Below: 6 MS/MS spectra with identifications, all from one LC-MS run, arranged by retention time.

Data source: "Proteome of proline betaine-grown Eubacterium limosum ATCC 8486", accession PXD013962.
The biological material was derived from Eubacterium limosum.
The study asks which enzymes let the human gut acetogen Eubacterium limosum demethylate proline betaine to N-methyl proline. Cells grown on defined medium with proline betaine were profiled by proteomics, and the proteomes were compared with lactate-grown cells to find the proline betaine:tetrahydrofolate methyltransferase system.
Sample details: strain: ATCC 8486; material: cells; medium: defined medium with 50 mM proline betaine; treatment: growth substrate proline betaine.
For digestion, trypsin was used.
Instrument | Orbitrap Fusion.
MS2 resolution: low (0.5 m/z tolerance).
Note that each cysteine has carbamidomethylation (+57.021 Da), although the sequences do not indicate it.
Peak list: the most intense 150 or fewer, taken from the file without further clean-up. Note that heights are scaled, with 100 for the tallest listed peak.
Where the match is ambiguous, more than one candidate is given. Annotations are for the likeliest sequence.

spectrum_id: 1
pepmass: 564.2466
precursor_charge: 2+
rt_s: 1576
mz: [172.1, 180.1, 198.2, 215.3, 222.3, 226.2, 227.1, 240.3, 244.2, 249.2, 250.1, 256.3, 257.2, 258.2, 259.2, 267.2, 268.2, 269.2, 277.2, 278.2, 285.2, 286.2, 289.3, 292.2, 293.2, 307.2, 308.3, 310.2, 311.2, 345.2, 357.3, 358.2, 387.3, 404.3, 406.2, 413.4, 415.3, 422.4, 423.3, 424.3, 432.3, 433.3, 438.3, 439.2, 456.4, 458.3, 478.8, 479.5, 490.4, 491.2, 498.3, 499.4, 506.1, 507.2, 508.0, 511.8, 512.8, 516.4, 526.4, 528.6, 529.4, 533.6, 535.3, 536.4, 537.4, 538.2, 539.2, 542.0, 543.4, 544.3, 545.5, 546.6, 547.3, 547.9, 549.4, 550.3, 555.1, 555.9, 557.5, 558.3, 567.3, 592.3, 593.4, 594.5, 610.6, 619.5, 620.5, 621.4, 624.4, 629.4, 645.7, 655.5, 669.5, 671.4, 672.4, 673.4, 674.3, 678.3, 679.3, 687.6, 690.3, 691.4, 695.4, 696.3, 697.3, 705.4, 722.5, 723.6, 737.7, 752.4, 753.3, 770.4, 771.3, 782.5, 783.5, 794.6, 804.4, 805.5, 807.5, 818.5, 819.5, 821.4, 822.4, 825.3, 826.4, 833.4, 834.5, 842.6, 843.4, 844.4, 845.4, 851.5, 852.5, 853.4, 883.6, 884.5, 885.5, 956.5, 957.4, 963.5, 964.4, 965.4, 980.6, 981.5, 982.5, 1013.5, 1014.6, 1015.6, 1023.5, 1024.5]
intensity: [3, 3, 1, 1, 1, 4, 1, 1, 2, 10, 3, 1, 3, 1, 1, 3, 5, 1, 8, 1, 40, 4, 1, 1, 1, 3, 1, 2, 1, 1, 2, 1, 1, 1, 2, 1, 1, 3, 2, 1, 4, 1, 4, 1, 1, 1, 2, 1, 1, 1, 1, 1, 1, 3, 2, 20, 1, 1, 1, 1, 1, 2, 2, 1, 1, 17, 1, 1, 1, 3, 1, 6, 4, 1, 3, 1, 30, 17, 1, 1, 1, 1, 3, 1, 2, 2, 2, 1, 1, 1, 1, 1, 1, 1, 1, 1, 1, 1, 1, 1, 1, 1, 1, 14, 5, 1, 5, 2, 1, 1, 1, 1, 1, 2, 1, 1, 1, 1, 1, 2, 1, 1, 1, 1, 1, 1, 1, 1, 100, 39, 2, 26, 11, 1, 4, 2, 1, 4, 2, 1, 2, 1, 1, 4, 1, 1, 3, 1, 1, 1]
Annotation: [(307.2, "y2 +CK"), (438.3, "y3 +M"), (696.3, "y5 +EE"), (843.4, "y6 +F"), (422.4, "y6(2+)"), (956.5, "y7 +I"), (507.2, "y8(2+) +G"), (172.1, "b2 +NG"), (285.2, "b3 +I"), (432.3, "b4 +F"), (981.5, "b8"), (549.4, "y4-H2O"), (267.2, "b3-H2O"), (268.2, "b3-NH3"), (544.3, "b5-NH3"), (964.4, "b8-NH3"), (257.2, "a3"), (555.1, "parent-H2O(2+)"), (433.3, "b4 13C"), (439.2, "y3 13C"), (545.5, "b5-NH3 13C"), (550.3, "y4-H2O 13C"), (697.3, "y5 13C"), (844.4, "y6 13C"), (957.4, "y7 13C"), (965.4, "b8-NH3 13C"), (982.5, "b8 13C")]
Best match: NGIFEEMCK - 99%
Order taken from the database: none

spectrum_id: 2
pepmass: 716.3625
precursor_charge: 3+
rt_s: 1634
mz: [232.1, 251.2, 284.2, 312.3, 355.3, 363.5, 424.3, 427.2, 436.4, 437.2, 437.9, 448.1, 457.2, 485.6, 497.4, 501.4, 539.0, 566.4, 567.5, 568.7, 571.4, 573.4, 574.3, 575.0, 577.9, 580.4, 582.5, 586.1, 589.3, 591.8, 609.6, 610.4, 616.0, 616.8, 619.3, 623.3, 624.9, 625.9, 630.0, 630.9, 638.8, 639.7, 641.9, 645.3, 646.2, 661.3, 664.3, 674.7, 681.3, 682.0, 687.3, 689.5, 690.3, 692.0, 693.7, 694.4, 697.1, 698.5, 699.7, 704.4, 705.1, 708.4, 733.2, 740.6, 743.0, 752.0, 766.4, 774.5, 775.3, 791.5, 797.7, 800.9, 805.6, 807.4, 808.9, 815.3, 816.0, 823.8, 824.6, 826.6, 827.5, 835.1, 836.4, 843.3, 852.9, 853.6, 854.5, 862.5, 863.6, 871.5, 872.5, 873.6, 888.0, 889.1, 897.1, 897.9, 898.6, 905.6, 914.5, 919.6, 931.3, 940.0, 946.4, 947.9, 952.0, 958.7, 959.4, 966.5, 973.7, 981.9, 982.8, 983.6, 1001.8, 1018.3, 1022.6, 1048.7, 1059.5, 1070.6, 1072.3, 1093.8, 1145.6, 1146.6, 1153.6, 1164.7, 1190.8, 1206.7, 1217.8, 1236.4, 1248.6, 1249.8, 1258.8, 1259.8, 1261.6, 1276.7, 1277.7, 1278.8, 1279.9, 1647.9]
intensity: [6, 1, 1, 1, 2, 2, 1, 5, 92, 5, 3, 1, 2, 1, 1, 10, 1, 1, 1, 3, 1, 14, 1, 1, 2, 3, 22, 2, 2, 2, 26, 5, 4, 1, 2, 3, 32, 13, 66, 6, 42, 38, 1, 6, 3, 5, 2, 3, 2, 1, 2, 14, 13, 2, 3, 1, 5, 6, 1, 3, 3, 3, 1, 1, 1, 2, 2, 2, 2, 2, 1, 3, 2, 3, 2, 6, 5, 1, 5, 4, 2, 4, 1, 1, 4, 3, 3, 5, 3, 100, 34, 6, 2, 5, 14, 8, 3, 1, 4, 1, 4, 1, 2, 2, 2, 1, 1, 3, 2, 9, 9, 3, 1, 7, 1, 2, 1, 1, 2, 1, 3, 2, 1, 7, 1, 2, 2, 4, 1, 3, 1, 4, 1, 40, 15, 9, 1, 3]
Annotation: [(232.1, "y2 +GR"), (501.4, "y5 +GPD"), (645.3, "y7 +GS"), (774.5, "y8 +E"), (871.5, "y9 +P"), (436.4, "y9(2+)"), (661.3, "y13(2+)"), (897.1, "y17(2+)"), (981.9, "y19(2+) +AV"), (355.3, "b4"), (826.6, "b8"), (582.5, "b11(2+) +IHS"), (1276.7, "b12 +I"), (638.8, "b12(2+)"), (752.0, "b14(2+) +PE"), (580.4, "b6-H2O"), (1145.6, "b11-H2O"), (573.4, "b11-H2O(2+)"), (630.0, "b12-H2O(2+)"), (646.2, "y7 13C"), (827.5, "b8 13C"), (872.5, "y9 13C"), (1277.7, "b12 13C")]
Best match: IAAVENIDIHSIPEGSGPDGR - 99%
Order taken from the database: I1-A2, A3-V4, E5-D8, I9-S11, G15-S16, G17-D19, G20-R21

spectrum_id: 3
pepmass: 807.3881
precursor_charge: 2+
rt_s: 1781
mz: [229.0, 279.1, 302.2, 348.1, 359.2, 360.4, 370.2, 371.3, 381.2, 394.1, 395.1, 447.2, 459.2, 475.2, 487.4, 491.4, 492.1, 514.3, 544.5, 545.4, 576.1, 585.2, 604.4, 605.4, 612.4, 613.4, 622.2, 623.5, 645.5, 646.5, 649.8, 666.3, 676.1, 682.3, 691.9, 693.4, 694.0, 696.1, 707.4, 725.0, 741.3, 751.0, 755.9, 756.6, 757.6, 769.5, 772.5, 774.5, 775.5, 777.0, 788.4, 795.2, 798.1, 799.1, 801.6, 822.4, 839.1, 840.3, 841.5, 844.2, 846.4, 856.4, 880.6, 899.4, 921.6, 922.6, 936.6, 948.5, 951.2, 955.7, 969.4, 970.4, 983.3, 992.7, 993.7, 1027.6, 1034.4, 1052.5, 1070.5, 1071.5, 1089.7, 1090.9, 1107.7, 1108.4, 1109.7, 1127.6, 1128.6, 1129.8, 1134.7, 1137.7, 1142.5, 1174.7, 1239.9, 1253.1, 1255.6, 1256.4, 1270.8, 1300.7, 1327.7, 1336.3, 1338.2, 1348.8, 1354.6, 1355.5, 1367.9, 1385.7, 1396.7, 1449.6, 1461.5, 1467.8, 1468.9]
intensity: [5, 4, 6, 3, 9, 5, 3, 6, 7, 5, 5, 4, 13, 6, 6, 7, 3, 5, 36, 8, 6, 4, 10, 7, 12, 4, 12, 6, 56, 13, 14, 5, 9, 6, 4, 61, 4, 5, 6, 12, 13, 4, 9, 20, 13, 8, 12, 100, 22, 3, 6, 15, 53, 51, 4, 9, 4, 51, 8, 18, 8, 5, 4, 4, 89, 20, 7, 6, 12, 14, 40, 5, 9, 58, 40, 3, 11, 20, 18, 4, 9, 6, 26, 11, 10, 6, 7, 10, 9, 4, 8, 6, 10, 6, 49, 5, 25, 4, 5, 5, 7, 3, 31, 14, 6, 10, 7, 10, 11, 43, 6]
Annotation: [(487.4, "y4"), (544.5, "y5 +G"), (645.5, "y6 +T"), (774.5, "y7 +E"), (921.6, "y8 +F"), (992.7, "y9 +A"), (1107.7, "y10 +D"), (1270.8, "y11 +Y"), (1385.7, "y12 +D"), (751.0, "y13(2+) +D"), (622.2, "b5"), (693.4, "b6 +A"), (840.3, "b7 +F"), (969.4, "b8 +E"), (1070.5, "b9 +T"), (1127.6, "b10 +G"), (1255.6, "b11 +Q"), (1354.6, "b12 +V"), (1467.8, "b13 +I"), (1089.7, "y10-H2O"), (604.4, "b5-H2O"), (822.4, "b7-H2O"), (1052.5, "b9-H2O"), (798.1, "parent-H2O(2+)"), (545.4, "y5 13C"), (646.5, "y6 13C"), (775.5, "y7 13C"), (841.5, "b7 13C"), (922.6, "y8 13C"), (970.4, "b8 13C"), (993.7, "y9 13C"), (1071.5, "b9 13C"), (1090.9, "y10-H2O 13C"), (1256.4, "b11 13C"), (1355.5, "b12 13C"), (1468.9, "b13 13C")]
Best match: LDDYDAFETGQVIK - 99%
Organism: Eubacterium limosum
Order taken from the database: none

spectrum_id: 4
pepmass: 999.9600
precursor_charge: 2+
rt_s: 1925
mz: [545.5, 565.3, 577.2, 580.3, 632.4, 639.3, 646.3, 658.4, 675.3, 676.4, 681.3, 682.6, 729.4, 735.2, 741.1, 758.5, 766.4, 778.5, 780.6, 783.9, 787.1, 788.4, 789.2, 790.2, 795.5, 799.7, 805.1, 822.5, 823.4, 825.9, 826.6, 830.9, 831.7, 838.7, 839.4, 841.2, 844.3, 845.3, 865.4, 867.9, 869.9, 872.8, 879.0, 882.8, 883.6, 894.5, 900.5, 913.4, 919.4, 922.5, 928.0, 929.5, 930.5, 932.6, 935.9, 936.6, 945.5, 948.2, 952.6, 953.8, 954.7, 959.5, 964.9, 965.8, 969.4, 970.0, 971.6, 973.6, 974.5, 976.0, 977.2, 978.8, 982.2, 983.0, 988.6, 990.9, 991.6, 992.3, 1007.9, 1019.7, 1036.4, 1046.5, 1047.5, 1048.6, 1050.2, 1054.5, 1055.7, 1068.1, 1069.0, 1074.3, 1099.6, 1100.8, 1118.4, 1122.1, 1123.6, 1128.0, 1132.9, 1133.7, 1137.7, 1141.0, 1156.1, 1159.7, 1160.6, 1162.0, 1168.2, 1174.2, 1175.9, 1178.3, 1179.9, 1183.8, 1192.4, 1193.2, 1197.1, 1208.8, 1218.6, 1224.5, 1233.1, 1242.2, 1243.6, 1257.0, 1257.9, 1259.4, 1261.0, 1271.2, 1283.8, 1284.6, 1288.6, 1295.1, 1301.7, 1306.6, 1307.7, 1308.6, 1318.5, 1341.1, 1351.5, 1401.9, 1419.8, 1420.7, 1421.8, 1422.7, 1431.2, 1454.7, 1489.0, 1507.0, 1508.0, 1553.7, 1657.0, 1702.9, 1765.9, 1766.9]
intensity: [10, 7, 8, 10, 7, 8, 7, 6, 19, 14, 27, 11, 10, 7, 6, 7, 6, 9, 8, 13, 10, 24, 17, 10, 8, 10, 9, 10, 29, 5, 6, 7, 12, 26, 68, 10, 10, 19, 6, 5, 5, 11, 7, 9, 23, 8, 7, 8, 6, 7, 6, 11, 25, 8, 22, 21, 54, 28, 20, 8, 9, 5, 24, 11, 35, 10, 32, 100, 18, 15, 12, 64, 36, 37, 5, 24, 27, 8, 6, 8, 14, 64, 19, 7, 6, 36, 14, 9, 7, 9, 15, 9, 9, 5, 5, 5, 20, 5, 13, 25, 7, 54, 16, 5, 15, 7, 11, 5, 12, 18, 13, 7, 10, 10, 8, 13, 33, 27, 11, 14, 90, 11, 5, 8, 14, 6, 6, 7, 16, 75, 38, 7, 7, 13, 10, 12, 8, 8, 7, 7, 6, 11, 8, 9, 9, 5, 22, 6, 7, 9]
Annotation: [(681.3, "y6"), (844.3, "y7 +Y"), (945.5, "y8 +T"), (1046.5, "y9 +T"), (1159.7, "y10 +L"), (1306.6, "y11 +F"), (839.4, "y15(2+)"), (1054.5, "b10"), (1288.6, "y11-H2O"), (675.3, "b7-H2O"), (822.5, "b8-H2O"), (823.4, "b8-NH3"), (1137.7, "b11-H2O"), (580.3, "y5 or b6"), (990.9, "parent-H2O(2+)"), (1047.5, "y9 13C"), (1160.6, "y10 13C"), (1307.7, "y11 13C")]
Best match: SFSGNSLFLTTYTCTGDK - 99%
Organism: Eubacterium limosum
Order taken from the database: S1-S3, G4-L7, T13-K18

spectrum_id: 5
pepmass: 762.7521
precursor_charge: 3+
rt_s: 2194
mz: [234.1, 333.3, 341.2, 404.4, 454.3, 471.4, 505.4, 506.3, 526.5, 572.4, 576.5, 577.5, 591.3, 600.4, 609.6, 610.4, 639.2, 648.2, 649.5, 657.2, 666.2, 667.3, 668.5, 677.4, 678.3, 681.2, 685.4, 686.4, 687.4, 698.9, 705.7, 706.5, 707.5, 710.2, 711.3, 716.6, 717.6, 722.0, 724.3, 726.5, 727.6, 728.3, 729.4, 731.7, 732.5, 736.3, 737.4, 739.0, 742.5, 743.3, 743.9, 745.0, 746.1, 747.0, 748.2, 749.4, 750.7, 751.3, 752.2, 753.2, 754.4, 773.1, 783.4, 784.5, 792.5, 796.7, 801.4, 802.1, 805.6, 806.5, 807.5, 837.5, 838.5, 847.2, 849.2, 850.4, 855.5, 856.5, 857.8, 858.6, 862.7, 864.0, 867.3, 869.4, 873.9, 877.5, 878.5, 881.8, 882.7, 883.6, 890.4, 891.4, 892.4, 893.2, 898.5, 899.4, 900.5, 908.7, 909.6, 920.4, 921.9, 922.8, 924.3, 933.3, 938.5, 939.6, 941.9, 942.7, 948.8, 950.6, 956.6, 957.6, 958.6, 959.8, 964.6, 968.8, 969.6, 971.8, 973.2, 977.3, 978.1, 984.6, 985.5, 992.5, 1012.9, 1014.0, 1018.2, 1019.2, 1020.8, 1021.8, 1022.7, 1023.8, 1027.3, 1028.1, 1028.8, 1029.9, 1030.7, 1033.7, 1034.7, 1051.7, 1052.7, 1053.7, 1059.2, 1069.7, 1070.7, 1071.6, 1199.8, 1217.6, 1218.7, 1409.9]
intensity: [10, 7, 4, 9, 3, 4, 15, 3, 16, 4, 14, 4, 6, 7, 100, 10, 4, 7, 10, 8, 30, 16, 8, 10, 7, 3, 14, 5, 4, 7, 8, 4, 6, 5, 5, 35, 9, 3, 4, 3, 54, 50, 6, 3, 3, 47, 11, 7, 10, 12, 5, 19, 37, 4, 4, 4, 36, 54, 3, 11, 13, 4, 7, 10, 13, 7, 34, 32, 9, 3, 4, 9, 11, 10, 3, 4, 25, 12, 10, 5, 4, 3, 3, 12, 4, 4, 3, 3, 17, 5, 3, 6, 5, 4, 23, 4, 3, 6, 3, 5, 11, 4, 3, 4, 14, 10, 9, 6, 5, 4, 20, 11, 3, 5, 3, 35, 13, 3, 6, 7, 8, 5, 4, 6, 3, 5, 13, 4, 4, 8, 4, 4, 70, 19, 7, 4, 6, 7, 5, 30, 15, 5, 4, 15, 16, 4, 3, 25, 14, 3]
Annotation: [(234.1, "y2 +SK"), (333.3, "y3 +V"), (404.4, "y4 +A"), (505.4, "y5 +T"), (576.5, "y6 +A"), (677.4, "y7 +T"), (877.5, "y9 +LS"), (992.5, "y10 +D"), (1217.6, "y12 +PQ"), (609.6, "y12(2+)"), (666.2, "y13(2+) +L"), (716.6, "y14(2+) +T"), (801.4, "y16(2+) +GL"), (471.4, "b4"), (572.4, "b5 +T"), (685.4, "b6 +L"), (742.5, "b7 +G"), (855.5, "b8 +L"), (956.6, "b9 +T"), (1069.7, "b10 +L"), (1409.9, "b13 +PQD"), (805.6, "b15(2+) +LS"), (941.9, "b18(2+) +TAT"), (1027.3, "b20(2+) +AV"), (792.5, "y16-H2O(2+)"), (837.5, "b8-H2O"), (938.5, "b9-H2O"), (1051.7, "b10-H2O"), (753.2, "b14-H2O(2+)"), (847.2, "b16-H2O(2+)"), (882.7, "b17-H2O(2+)"), (968.8, "b19-H2O(2+)"), (1018.2, "b20-H2O(2+)"), (506.3, "y5 13C"), (577.5, "y6 13C"), (686.4, "b6 13C"), (856.5, "b8 13C"), (939.6, "b9-H2O 13C"), (957.6, "b9 13C"), (1052.7, "b10-H2O 13C"), (1218.7, "y12 13C")]
Best match: EVLETLGLTLPQDLSTATAVSK - 99%
Order taken from the database: E1-E4, P11-Q12, L14-S15, S21-K22

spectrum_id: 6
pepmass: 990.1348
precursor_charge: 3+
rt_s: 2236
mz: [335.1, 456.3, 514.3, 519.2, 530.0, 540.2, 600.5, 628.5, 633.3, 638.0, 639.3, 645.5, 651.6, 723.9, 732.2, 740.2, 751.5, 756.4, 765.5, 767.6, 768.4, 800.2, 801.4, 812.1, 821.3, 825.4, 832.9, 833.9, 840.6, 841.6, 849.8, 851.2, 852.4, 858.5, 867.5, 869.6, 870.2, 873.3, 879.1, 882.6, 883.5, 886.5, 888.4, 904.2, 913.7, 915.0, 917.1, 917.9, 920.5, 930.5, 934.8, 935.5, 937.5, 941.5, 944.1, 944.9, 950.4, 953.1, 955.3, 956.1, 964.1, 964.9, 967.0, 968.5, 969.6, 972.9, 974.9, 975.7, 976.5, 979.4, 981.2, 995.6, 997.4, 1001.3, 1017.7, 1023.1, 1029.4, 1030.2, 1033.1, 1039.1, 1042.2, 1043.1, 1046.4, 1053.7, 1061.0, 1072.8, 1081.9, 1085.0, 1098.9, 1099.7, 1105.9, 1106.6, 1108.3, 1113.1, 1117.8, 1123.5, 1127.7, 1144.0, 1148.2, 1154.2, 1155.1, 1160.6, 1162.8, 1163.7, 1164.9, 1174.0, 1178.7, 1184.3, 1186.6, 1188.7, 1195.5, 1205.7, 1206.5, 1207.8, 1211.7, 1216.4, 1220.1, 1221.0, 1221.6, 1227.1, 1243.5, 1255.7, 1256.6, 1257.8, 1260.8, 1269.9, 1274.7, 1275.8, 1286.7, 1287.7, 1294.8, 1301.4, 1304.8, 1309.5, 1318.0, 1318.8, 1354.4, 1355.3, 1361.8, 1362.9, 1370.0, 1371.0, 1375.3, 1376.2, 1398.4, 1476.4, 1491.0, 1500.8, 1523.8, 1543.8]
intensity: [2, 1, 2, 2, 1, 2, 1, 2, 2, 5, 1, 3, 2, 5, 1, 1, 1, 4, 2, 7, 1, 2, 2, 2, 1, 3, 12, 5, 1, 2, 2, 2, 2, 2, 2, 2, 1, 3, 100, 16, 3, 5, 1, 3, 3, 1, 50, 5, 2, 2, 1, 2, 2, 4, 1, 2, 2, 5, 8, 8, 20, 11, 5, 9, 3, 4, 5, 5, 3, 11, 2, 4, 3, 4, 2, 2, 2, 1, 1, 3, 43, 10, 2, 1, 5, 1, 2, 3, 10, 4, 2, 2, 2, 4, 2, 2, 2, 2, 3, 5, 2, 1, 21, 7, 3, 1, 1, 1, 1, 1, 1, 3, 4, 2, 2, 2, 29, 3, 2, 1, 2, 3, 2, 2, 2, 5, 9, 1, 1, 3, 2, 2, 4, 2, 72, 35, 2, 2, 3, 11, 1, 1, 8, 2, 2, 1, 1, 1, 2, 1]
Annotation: [(800.2, "y7"), (1274.7, "y11"), (723.9, "y13(2+) +GD"), (767.6, "y14(2+) +S"), (832.9, "y15(2+) +M"), (882.6, "y16(2+) +V"), (964.1, "y17(2+) +Y"), (1042.2, "y19(2+) +VG"), (1098.9, "y20(2+) +I"), (1162.8, "y21(2+) +Q"), (1220.1, "y22(2+) +N"), (1318.0, "y24(2+) +PV"), (879.1, "y24(3+)"), (917.1, "y25(3+) +N"), (645.5, "b6"), (886.5, "b8 +QI"), (1205.7, "b11 +VGY"), (1085.0, "b20(2+)"), (756.4, "b7-NH3"), (968.5, "b9-NH3"), (1287.7, "b12-NH3"), (969.6, "b9-NH3 13C"), (1275.8, "y11 13C")]
Best match: GYNPVNQIVGYVMSGDPTYITSHNDAR - 99%
Order taken from the database: G1-Y2, P4-V5, V9-G10, G15-D16, P17-I20, T21-R27